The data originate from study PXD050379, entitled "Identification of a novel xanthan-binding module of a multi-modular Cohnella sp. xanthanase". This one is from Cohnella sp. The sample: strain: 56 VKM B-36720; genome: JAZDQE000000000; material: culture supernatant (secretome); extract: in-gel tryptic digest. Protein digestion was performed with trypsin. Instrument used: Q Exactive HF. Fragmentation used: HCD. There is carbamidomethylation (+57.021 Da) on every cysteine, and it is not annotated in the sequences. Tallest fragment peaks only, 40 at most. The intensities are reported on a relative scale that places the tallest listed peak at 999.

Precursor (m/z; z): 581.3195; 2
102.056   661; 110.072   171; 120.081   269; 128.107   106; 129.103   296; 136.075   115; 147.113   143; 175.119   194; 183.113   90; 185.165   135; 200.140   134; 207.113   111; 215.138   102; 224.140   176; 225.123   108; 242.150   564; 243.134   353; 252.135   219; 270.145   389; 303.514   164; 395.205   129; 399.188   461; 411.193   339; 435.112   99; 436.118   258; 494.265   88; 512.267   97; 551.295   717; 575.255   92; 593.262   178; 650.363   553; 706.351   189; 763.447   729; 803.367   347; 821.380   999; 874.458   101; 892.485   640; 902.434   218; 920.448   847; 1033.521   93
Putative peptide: [+42.0106]-NLELVGVGYR [0.80]
Identified fragments:
175.119	y1 +R
395.205	y3 +GY
551.295	y5 +GV
650.363	y6 +V
763.447	y7 +L
892.485	y8 +E
270.145	b2 +[+42.0106]-NL
399.188	b3 +E
252.135	b2-H2O
242.150	a2
215.138	internal LE-CO
225.123	internal LE-H2O
243.134	internal LE
102.056	immonium E
136.075	immonium Y